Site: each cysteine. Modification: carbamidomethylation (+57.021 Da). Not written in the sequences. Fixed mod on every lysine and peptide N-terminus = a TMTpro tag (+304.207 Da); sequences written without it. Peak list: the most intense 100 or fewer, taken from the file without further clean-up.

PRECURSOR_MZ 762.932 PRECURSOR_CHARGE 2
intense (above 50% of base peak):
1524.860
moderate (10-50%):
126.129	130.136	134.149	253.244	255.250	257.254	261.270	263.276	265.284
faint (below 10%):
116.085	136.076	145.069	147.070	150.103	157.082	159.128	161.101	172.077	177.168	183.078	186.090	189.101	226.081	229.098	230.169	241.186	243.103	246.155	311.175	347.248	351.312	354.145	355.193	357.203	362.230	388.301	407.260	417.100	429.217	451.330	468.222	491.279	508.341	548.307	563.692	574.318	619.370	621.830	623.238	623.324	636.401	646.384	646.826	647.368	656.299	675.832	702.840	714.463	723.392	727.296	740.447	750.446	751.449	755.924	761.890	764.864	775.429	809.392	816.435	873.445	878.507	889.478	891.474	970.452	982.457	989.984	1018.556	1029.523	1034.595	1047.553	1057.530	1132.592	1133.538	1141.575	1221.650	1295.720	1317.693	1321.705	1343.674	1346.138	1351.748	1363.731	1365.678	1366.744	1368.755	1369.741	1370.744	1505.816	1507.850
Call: GEGVQNQGK [highly likely]
Theoretical neutral mass: 1523.8553 Da
Matched intensity: 46%
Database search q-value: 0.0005
From protein: Ribosome-binding protein 1 (Rrbp1, A0A9J7G634)
Observed mass: 1523.849 Da
Order not shown by the fragments: G1-E2, G8-K9
Matched peaks:
reporter: 126.129
reporter: 130.136
reporter: 134.149
b2+: 491.279
y2+: 508.341
b3+: 548.307
y3-NH3+: 619.370
y3+: 636.401
b4+: 647.368
y4+: 750.446
y4+ isotope: 751.449
b5+: 775.429
y5+: 878.507
b6+: 889.478
y7+: 1034.595
b8-NH3+: 1057.530
parent+: 1524.860

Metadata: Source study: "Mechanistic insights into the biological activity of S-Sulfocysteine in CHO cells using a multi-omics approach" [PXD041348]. Species of origin: Cricetulus griseus. Experimental condition: run type: fraction series; strain: CHO-K1 GS; material: cells; extract: tryptic peptides, high pH reversed-phase fraction; fraction: fraction 2. Peptides were produced with trypsin as the protease. For these measurements the instrument was timsTOF Pro.